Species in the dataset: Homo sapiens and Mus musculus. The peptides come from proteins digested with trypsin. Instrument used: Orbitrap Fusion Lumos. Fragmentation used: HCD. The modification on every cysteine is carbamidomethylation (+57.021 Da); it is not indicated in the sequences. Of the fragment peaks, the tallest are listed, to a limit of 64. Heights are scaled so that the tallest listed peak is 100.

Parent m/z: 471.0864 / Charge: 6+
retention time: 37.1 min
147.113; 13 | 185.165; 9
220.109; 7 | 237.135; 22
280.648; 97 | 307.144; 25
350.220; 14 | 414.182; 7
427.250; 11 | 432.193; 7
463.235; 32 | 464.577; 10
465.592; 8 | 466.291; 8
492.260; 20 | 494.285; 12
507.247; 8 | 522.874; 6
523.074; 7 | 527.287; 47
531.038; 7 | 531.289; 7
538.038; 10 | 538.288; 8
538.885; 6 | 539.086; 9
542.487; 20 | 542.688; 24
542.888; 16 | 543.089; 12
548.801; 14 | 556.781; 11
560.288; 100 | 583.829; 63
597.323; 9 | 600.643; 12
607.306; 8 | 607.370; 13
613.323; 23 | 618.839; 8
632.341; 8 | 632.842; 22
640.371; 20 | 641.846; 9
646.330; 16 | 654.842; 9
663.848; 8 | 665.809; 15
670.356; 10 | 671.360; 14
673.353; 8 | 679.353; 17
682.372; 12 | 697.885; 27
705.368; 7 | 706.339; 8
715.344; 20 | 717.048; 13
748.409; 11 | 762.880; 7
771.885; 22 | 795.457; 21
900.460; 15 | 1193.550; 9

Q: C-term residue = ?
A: Residue: lysine (K).

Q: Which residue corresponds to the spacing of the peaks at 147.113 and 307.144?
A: Subtraction gives 160.031, which matches the residue mass of cysteine (C) with carbamidomethylation (160.031).

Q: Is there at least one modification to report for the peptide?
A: No reportable modification.

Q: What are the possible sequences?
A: IVHSSMTRAIETTDIISRHLPGVCK, probability 0.99

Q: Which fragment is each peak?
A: y(1) = 147.113; y(2) = 307.144; y(4) = 463.235; y(5) = 560.288; y(5)(2+) = 280.648; y(9)(2+) = 527.287; y(10)(2+) = 583.829; y(11)(2+) = 640.371; y(11)(3+) = 427.250; y(12)(2+) = 697.885; y(12)(3+) = 465.592; y(13)(2+) = 748.409; b(3) = 350.220; b(9)(2+) = 492.260; b(10)(2+) = 548.801; b(11)(2+) = 613.323; b(12)(2+) = 663.848; b(14)(2+) = 771.885; b(18)(3+) = 671.360; b(19)(3+) = 717.048; b(12)-H2O(2+) = 654.842; b(13)-H2O(2+) = 705.368; b(14)-H2O(2+) = 762.880; a(2) = 185.165; internal VH = 237.135; internal PGVC = 414.182; internal ISRH = 494.285

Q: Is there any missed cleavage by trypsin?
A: Cleavage did not occur after R8 and R18; the total is 2.

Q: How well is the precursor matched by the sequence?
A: A theoretical m/z of 471.0863 puts the error at +0.3 ppm.